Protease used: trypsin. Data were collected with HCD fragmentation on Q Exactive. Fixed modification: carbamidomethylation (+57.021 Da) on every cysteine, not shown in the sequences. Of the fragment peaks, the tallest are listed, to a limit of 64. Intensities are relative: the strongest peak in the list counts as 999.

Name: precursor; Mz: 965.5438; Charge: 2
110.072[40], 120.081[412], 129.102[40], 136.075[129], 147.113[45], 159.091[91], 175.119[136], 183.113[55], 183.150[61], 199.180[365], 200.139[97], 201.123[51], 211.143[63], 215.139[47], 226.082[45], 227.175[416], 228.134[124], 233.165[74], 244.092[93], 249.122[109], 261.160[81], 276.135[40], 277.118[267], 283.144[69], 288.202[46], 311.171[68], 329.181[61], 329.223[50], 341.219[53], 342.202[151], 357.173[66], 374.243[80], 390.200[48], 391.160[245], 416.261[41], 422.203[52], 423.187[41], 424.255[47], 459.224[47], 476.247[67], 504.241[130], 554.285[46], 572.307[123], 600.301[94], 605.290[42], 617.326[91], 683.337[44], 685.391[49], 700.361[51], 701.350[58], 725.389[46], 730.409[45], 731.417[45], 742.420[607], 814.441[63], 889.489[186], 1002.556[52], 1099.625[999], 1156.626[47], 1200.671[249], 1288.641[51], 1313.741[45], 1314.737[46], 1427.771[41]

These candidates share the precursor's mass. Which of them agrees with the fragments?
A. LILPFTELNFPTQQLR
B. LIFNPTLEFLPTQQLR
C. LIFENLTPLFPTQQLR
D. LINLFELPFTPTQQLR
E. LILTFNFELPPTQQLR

The peptide is LIFENLTPLFPTQQLR (C).

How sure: 0.99
Assigned peaks: 175.119 y1+, 288.202 y2+, 416.261 y3+, 742.420 y6+, 889.489 y7+, 1099.625 y9+, 1200.671 y10+, 227.175 b2+, 374.243 b3+, 617.326 b5+, 730.409 b6+, 725.389 y6-NH3+, 600.301 b5-NH3+, 814.441 b7-NH3+, 199.180 a2+, 183.150 int PL-CO, 200.139 int NL-CO, 211.143 int PL, 215.139 int LT, 226.082 int EN-H2O, 228.134 int NL, 233.165 int IF-CO, 244.092 int EN, 249.122 int FE-CO, 261.160 int IF, 277.118 int FE, 311.171 int NLT-H2O, 329.181 int NLT, 390.200 int IFE, 391.160 int FEN, 504.241 int IFEN, 120.081 imm. F